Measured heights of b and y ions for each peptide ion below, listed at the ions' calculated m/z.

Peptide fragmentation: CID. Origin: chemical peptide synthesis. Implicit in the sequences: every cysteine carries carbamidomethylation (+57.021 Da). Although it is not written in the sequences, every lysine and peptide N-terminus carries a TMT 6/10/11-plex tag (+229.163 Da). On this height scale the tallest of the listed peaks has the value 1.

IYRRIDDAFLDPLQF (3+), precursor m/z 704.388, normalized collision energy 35
294.145 <0.020> (y2)
504.282 <0.100> (y4)
523.819 <0.080> (b6++)
581.333 <0.070> (b7++)
616.851 <0.020> (b8++)
619.309 <0.010> (y5)
690.385 <0.020> (b9++)
746.927 <0.050> (b10++)
804.441 <1.000> (b11++)
852.967 <0.020> (b12++)
909.509 <0.250> (b13++)
950.498 <0.010> (y8)
973.539 <0.040> (b14++)

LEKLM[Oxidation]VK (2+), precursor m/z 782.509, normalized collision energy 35
343.254 <0.182> (b1)
376.276 <1.000> (y1)
472.297 <0.525> (b2)
475.344 <0.414> (y2)
545.341 <0.283> (b5++)
546.864 <0.849> (y5++)
594.875 <0.273> (b6++)
611.386 <0.242> (y6++)
622.380 <0.364> (y3)
735.464 <0.354> (y4)
829.555 <0.525> (b3)
942.639 <0.505> (b4)
1089.674 <0.263> (b5)
1092.722 <0.313> (y5)
1188.743 <0.677> (b6)
1221.764 <0.323> (y6)

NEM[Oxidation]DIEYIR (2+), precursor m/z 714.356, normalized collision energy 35
288.203 <0.010> (y2)
344.213 <0.060> (b1)
451.266 <0.310> (y3)
473.256 <0.180> (b2)
580.309 <0.040> (y4)
620.291 <0.030> (b3)
693.393 <1.000> (y5)
735.318 <0.440> (b4)
808.420 <0.030> (y6)
848.402 <0.040> (b5)
955.455 <0.060> (y7)
977.445 <0.220> (b6)
1084.498 <0.020> (y8)
1140.508 <0.050> (b7)
1253.592 <0.070> (b8)

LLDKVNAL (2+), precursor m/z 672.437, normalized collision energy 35
343.254 <0.110> (b1)
456.338 <0.070> (b2)
464.815 <0.150> (b4++)
514.349 <0.150> (b5++)
571.365 <1.000> (b3)
606.889 <0.540> (b7++)
773.508 <0.500> (y5)
888.535 <0.150> (y6)
928.623 <0.020> (b4)
1001.619 <0.180> (y7)
1027.692 <0.020> (b5)